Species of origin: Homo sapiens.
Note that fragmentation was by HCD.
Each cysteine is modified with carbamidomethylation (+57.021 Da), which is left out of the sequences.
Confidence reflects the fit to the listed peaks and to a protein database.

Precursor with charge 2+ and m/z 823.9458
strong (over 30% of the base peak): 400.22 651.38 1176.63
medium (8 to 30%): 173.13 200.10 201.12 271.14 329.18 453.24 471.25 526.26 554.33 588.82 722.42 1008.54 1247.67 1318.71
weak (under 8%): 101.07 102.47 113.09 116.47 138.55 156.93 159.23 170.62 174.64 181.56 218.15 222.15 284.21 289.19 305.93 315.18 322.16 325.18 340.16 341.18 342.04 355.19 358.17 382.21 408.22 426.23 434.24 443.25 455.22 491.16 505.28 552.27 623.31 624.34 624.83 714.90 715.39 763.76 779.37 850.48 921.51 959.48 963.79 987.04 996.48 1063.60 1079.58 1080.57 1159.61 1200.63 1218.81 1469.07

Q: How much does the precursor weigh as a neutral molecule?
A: Multiplying (m/z − 1.00728) by 2 gives a neutral mass of 1645.877 Da.

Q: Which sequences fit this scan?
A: {"SIQAAPASAQAPPPAAAK": 0.99}

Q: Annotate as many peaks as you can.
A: 1176.63 y13, 651.38 y7, 400.22 b4, 329.18 b3, 588.82 y13^2, 471.25 b5, 722.42 y8, 271.14 internal QAA, 200.10 internal QA, 173.13 a2, 1247.67 y14, 526.26 internal PASAQA, 554.33 y6, 1008.54 y11, 201.12 b2, 453.24 b5-H2O, 1318.71 y15, 101.07 imm(Q), 921.51 y10, 382.21 b4-H2O, 1079.58 y12, 455.22 internal PASAQ, 624.34 y14^2, 358.17 internal ASAQ, 850.48 y9, 289.19 y3, 434.24 internal PPPAA, 1159.61 y13-NH3, 218.15 y2, 408.22 internal PPAAA, 505.28 internal PPPAAA

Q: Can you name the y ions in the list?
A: y2, y3, y6, y7, y8, y9, y10, y11, y12, y13, y14 and y15.

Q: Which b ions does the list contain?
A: b2, b3, b4 and b5.

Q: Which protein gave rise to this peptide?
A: Heat shock protein beta-6 (HSPB6, O14558), residues 143 to 160.

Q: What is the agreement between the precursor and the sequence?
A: Calculation gives m/z 823.9467, hence an error of -1.0 ppm.